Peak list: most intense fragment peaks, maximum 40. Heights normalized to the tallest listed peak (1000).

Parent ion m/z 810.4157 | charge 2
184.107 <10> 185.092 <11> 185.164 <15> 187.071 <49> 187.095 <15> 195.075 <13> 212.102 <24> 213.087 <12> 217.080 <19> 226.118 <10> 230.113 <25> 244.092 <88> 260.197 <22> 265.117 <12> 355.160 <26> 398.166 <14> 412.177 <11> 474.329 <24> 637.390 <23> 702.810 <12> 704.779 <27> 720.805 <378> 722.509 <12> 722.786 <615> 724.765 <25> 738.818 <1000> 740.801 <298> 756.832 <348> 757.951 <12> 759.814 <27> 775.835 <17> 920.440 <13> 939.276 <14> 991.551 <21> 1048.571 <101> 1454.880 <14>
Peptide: QTGEGVGPQEYTLLK - 0.90
Chemical formula: C71H114N18O25 | Monoisotopic mass: 1618.8203 Da | Error: -2.1 ppm | Bonds covered: 6 of 14 | Organism: Homo sapiens | Neutral mass: 1618.817 Da | Order not fixed by the main ion series: Q1-T2, G3-V6, P8-E10, T12-L13, L14-K15
Peaks accounted for: b2-H2O at 212.102; b2-NH3 at 213.087; b2 at 230.113; y2 at 260.197; b4-H2O at 398.166; y4 at 474.329; y5 at 637.390; y8 at 991.551; y9 at 1048.571

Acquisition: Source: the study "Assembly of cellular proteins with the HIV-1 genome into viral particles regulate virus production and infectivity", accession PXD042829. Origin (species): Homo sapiens. Conditions of this sample: strain: SupT1; material: Flag immunoprecipitate from cell lysate. Proteolysis: trypsin. Instrument: Q Exactive. Fragment peaks have been charge-reduced to 1+ wherever their charge could be determined.